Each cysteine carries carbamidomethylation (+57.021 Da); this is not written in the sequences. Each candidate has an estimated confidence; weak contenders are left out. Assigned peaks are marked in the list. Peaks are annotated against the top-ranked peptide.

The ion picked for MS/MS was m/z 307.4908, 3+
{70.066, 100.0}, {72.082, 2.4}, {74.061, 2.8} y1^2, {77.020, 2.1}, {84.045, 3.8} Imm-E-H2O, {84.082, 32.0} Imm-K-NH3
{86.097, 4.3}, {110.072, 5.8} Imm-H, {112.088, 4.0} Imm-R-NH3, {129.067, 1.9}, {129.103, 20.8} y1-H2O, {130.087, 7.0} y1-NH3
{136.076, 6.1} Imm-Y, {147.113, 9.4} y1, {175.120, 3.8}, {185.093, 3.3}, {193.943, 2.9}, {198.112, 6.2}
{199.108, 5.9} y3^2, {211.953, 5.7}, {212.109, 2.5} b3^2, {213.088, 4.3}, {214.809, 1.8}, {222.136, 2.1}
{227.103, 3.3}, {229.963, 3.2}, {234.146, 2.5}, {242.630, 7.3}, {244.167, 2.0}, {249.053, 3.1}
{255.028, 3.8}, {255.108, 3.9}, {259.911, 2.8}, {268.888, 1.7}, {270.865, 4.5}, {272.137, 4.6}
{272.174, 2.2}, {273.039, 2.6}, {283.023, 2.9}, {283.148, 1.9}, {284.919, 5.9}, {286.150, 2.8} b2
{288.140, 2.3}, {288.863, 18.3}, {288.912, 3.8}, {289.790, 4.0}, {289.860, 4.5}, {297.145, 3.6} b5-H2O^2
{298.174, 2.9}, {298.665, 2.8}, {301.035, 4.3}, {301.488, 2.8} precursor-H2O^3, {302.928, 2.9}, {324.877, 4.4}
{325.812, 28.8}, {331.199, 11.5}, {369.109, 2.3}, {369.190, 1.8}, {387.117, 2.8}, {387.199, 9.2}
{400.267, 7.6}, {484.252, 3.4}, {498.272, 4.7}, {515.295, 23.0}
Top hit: REHTSYK
Conf.: moderate, 70%

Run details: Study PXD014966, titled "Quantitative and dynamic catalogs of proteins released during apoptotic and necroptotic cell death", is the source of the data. Derived from Homo sapiens. Experimental condition: time: 7 h; method: label-free. Cleaved with trypsin. Tandem mass spectra were obtained by HCD.